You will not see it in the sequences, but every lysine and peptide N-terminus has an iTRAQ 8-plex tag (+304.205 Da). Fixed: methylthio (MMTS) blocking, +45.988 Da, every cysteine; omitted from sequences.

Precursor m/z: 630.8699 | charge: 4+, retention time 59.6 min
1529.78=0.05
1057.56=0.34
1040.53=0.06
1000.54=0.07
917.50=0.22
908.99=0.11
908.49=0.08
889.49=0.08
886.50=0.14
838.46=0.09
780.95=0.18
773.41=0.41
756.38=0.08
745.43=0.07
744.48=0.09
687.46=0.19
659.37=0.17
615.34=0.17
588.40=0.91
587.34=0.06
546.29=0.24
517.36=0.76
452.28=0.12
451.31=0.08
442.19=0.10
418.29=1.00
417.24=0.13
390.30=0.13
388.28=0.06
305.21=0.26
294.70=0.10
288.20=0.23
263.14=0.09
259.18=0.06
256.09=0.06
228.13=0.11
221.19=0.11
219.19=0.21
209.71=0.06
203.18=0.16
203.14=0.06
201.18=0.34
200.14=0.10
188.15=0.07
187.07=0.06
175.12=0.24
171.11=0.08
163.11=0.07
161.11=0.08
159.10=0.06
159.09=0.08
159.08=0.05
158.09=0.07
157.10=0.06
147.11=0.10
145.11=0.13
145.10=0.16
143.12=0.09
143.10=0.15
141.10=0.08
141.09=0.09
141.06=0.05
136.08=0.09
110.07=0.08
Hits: {"IVAVGTDAKGNINIEELR": 0.99}
Modifications: only the fixed ones; Formula: C96[13C]14H190N30[15N]2O34; Calculated monoisotopic mass: 2519.4533 Da; Mass error: -1.1 ppm; Matched intensity: 68%; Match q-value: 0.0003; Observed mass: 2519.450 Da; Residues whose order the peaks leave open: none
Annotated peaks:
1529.78=0.05 = ?
1057.56=0.34 = y9
1040.53=0.06 = y9-NH3
1000.54=0.07 = y8
917.50=0.22 = y14^2+
908.99=0.11 = y14-NH3^2+
908.49=0.08 = y14-H2O^2+
889.49=0.08 = ?
886.50=0.14 = y7
838.46=0.09 = y12^2+
780.95=0.18 = y11^2+
773.41=0.41 = y6
756.38=0.08 = y6-NH3
745.43=0.07 = y10^2+
744.48=0.09 = b5
687.46=0.19 = b4
659.37=0.17 = y5
615.34=0.17 = ?
588.40=0.91 = b3
587.34=0.06 = ?
546.29=0.24 = y4
517.36=0.76 = b2
452.28=0.12 = ?
451.31=0.08 = ?
442.19=0.10 = ?
418.29=1.00 = b1
417.24=0.13 = y3
390.30=0.13 = a1
388.28=0.06 = ?
305.21=0.26 = intact tag
294.70=0.10 = ?
288.20=0.23 = y2
263.14=0.09 = ?
259.18=0.06 = ?
256.09=0.06 = ?
228.13=0.11 = internal NI
221.19=0.11 = ?
219.19=0.21 = ?
209.71=0.06 = ?
203.18=0.16 = ?
203.14=0.06 = ?
201.18=0.34 = ?
200.14=0.10 = internal NI-CO
188.15=0.07 = ?
187.07=0.06 = internal DA
175.12=0.24 = y1
171.11=0.08 = internal VA
163.11=0.07 = ?
161.11=0.08 = ?
159.10=0.06 = ?
159.09=0.08 = ?
159.08=0.05 = internal GT
158.09=0.07 = y1-NH3
157.10=0.06 = internal VG
147.11=0.10 = ?
145.11=0.13 = ?
145.10=0.16 = ?
143.12=0.09 = internal VA-CO
143.10=0.15 = ?
141.10=0.08 = ?
141.09=0.09 = ?
141.06=0.05 = internal GT-H2O
136.08=0.09 = ?
110.07=0.08 = ?

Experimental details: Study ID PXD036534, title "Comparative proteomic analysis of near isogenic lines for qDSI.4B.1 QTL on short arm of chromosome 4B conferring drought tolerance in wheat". This one is from Triticum aestivum. Conditions of this sample: strain: near-isogenic line pair qDSI.4B.1-8; material: flag leaf; time: 7 days after anthesis; fraction: 8. The protease used was trypsin. The mass spectrometer used for acquisition was Q Exactive HF.